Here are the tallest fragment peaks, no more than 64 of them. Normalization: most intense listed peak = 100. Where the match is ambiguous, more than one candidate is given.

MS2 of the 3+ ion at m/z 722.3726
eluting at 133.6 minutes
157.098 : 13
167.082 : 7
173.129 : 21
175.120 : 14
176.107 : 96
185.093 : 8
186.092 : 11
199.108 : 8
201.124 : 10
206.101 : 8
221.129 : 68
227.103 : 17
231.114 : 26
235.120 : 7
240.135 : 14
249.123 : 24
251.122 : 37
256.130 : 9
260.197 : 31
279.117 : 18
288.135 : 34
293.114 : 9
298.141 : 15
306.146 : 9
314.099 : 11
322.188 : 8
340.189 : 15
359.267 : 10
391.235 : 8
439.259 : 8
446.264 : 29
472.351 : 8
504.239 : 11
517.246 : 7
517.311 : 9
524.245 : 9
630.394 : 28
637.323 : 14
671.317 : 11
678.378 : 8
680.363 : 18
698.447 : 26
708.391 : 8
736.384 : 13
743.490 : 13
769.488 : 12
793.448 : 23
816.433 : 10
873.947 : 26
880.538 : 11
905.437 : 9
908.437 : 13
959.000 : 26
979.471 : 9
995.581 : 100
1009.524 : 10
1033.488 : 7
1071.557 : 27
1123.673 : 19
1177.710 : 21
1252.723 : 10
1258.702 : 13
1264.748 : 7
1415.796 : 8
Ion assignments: {"int PE-CO": 199.108, "a2": 221.129, "int PE": 227.103, "b2-H2O": 231.114, "b2": 249.123, "y2": 260.197, "b3-H2O": 288.135, "int EY": 293.114, "int PEA": 298.141, "b3": 306.146, "int PEL": 340.189, "y3": 359.267, "int PELV": 439.259, "y4": 472.351, "int PEAPEL": 637.323, "y6": 698.447, "y12^2": 708.391, "y7": 769.488, "y14^2": 816.433, "y15^2": 873.947, "y17^2": 959.000, "y9": 995.581, "y18^2": 1009.524, "y10": 1123.673, "y11": 1252.723, "y12": 1415.796}
Potential peptides:
1. FTGIDSEYEKPEAPELVLK: high
Mods: none
Chemical formula: C99H153N21O33
Calculated monoisotopic mass: 2164.0940 Da
Explained intensity: 48%
Bond coverage: 14 of 18
Protein match: Bifunctional 3'-phosphoadenosine 5'-phosphosulfate synthase 1 (PAPSS1, O43252)
Taxon: Homo sapiens

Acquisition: The analysed material came from Homo sapiens. Recorded for this sample: material: colon mucosa biopsy; clinical group: rheumatoid arthritis, gastrointestinal healthy; method: label-free LC-MS/MS, Q Exactive Plus, positive DDA. Fragmentation technique: HCD.